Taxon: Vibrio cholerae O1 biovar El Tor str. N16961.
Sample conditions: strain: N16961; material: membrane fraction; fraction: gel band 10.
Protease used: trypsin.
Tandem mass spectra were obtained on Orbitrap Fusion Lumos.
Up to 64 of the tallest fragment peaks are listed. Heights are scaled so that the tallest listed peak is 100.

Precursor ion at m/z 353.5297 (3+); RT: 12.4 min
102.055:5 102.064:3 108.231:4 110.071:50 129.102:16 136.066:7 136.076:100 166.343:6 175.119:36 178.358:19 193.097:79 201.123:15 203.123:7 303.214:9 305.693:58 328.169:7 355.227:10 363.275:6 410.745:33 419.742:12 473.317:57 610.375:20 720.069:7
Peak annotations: immonium E = 102.055; immonium H = 110.071; immonium Y = 136.076; y1 = 175.119; a2 = 193.097; y2 = 303.214; y5++ = 305.693; y6++ = 355.227; y7-H2O++ = 410.745; y7++ = 419.742; y4 = 473.317; y5 = 610.375
Leading candidate: GYEVHGIKR
Posterior probability: 99%
Modified residues: none
Elemental formula: C47H75N15O13
Mass error: +0.4 ppm
Bonds covered: 6 of 8
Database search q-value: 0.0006
Measured neutral mass: 1057.567 Da
Order not shown by the fragments: G1-Y2, G6-I7